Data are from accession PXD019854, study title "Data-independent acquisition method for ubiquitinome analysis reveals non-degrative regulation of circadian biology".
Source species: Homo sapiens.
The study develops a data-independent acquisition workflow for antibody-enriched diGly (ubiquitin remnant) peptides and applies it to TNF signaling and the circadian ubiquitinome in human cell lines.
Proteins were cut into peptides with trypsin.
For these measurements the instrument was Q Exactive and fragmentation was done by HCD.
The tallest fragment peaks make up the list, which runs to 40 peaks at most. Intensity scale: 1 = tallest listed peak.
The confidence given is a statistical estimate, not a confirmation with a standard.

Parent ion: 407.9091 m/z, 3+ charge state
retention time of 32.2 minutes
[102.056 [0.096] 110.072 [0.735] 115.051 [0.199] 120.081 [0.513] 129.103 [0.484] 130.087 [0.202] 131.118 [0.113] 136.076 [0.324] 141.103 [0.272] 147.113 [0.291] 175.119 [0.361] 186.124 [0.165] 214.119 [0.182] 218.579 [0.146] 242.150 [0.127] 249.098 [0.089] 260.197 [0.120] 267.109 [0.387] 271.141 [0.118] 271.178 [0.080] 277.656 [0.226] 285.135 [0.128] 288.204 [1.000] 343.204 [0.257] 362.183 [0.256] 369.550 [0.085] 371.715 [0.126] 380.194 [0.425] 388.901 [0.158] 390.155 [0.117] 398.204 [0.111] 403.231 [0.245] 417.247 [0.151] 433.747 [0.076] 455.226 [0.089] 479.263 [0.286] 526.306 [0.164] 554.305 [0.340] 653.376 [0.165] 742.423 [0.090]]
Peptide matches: {"IK[+114.0429]NVVHELR": "99%"}
Theoretical neutral mass: 1220.6990 Da | Error: +5.3 ppm | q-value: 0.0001 | Protein: Cytoplasmic dynein 1 heavy chain 1 (DYNC1H1, Q14204) | Protein positions: 955-963 | Species: Homo sapiens | Observed mass: 1220.705 Da | Residues the ladder does not order: I1-K2, N3-V4
Assigned peaks:
[102.056 [0.096](Imm-E) 110.072 [0.735](Imm-H) 115.051 [0.199](?) 120.081 [0.513](?) 129.103 [0.484](?) 130.087 [0.202](?) 131.118 [0.113](?) 136.076 [0.324](?) 141.103 [0.272](?) 147.113 [0.291](?) 175.119 [0.361](y1) 186.124 [0.165](?) 214.119 [0.182](?) 218.579 [0.146](?) 242.150 [0.127](?) 249.098 [0.089](?) 260.197 [0.120](?) 267.109 [0.387](?) 271.141 [0.118](?) 271.178 [0.080](y2-NH3) 277.656 [0.226](y4++) 285.135 [0.128](?) 288.204 [1.000](y2) 343.204 [0.257](?) 362.183 [0.256](internal-HEL-H2O) 369.550 [0.085](?) 371.715 [0.126](?) 380.194 [0.425](internal-HEL) 388.901 [0.158](?) 390.155 [0.117](?) 398.204 [0.111](?) 403.231 [0.245](?) 417.247 [0.151](y3) 433.747 [0.076](y7++) 455.226 [0.089](?) 479.263 [0.286](internal-VHEL) 526.306 [0.164](?) 554.305 [0.340](y4) 653.376 [0.165](y5) 742.423 [0.090](?)]